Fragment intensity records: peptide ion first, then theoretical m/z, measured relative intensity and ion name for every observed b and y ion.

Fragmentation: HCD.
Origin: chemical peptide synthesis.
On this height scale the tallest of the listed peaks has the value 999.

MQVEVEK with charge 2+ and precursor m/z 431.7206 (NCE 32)
147.113	603	y1
260.106	517	b2
276.155	526	y2
302.171	5	y5++
359.175	77	b3
375.224	522	y3
488.217	39	b4
504.266	372	y4
587.286	318	b5
603.335	999	y5
716.328	103	b6
731.393	352	y6

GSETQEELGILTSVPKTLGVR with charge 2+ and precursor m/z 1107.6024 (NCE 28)
175.119	86	y1
331.209	120	y3
375.151	52	b4
444.293	65	y4
503.210	58	b5
545.341	88	y5
632.252	91	b6
670.917	40	y13++
673.436	27	y6
727.459	55	y14++
761.295	157	b7
770.488	999	y7
791.980	53	y15++
856.501	53	y16++
869.557	170	y8
874.379	169	b8
920.531	77	y17++
931.400	167	b9
956.589	328	y9
971.054	107	y18++
1035.576	25	y19++
1044.484	257	b10
1057.636	648	y10
1157.568	105	b11
1170.720	898	y11
1258.616	48	b12
1283.805	211	y12
1340.826	837	y13
1444.717	32	b14
1453.910	310	y14
1582.953	127	y15
1711.995	108	y16
1770.912	20	b17

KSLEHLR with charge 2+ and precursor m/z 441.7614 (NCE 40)
175.119	998	y1
216.134	21	b2
288.203	224	y2
329.218	18	b3
334.198	21	y5++
425.262	409	y3
554.305	322	y4
667.389	340	y5
754.421	999	y6

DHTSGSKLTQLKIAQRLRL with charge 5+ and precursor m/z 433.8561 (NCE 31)
132.102	100	y1
229.154	13	y5+++
253.093	447	b2
288.203	15	y2
290.527	11	y7+++
343.227	12	y5++
354.141	68	b3
370.921	33	y9+++
378.746	359	y6++
401.287	30	y3
413.607	21	y10+++
413.706	22	b8++
435.288	999	y7++
441.173	20	b4
447.289	381	y11+++
464.230	39	b9++
484.984	519	y12+++
498.194	60	b5
499.335	592	y8++
527.682	99	y13+++
555.877	277	y9++
556.693	50	y14+++
575.700	151	y15+++
584.801	29	b11++
585.226	66	b6
604.711	133	y16+++
619.906	171	y10++
670.430	176	y11++
713.321	18	b7
726.972	68	y12++

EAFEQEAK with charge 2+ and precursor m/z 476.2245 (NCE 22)
147.113	212	y1
201.087	207	b2
218.150	314	y2
302.650	37	y5++
347.193	391	y3
348.155	29	b3
376.185	999	y6++
411.703	50	y7++
475.251	707	y4
477.198	13	b4
604.294	704	y5
751.362	600	y6
822.399	49	y7